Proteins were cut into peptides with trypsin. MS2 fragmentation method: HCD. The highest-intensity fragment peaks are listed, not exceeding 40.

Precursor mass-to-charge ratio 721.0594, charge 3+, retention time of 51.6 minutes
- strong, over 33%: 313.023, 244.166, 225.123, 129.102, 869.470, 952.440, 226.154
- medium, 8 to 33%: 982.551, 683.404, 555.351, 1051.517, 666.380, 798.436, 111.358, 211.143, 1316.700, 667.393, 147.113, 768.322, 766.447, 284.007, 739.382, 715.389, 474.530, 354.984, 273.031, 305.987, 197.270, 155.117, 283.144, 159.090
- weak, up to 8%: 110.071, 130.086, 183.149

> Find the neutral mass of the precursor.
It comes to 2160.156 Da, via (m/z − 1.00728) × 3.

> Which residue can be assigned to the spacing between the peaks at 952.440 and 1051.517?
Subtraction gives 99.077, which matches the residue mass of valine (V) (99.068).

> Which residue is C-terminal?
Lysine, K.

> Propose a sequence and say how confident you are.
[+42.0106]-SLSDWHLAVKLADQPLTPK
Posterior probability: 99%
Other contenders: none found

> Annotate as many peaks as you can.
y2 at 244.17, b2-H2O at 225.12, y1-H2O at 129.10, y8 at 869.47, b8 at 952.44, y2-H2O at 226.15, y9 at 982.55, y6 at 683.40, y5 at 555.35, b9 at 1051.52, y6-NH3 at 666.38, y7 at 798.44, internal-PL at 211.14, y1 at 147.11, b6 at 768.32, parent-NH3+++ at 715.39, imm(W) at 159.09, imm(H) at 110.07, y1-NH3 at 130.09, internal-PL-CO at 183.15